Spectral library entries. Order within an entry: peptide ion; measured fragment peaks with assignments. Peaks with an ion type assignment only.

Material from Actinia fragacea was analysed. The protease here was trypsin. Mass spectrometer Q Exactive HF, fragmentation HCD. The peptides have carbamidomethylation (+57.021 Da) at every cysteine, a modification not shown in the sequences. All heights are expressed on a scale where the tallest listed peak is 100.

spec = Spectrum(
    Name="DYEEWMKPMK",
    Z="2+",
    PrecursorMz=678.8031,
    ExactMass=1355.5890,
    peaks=[(102.056,9,"imm E"),(104.053,7,"imm M"),(129.103,39,"y1-H2O"),(130.087,10,"y1-NH3"),(136.076,25,"imm Y"),(147.113,24,"y1"),(159.092,12,"imm W"),(251.103,100,"a2"),(259.093,12,"int EE"),(260.143,11,"y2-H2O"),(278.154,7,"y2"),(279.098,31,"b2"),(375.206,43,"y3"),(408.140,14,"b3"),(445.173,9,"int EEW"),(503.301,19,"y4"),(537.184,11,"b4"),(634.342,13,"y5"),(820.421,19,"y6"),(949.463,18,"y7"),(1078.505,16,"y8")]
)
Match confidence: 0.99

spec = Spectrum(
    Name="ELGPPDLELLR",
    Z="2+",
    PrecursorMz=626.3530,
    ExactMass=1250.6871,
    peaks=[(102.055,9,"a1"),(127.087,37,"int GP-CO"),(155.082,24,"int GP"),(175.119,19,"y1"),(215.139,46,"a2"),(225.124,18,"b2-H2O"),(243.134,10,"b2"),(428.250,18,"y7 2+"),(476.777,75,"y8 2+"),(530.329,9,"y4"),(643.414,21,"y5"),(758.441,17,"y6"),(855.494,100,"y7"),(952.544,18,"y8"),(1009.568,44,"y9")]
)
Match confidence: 0.99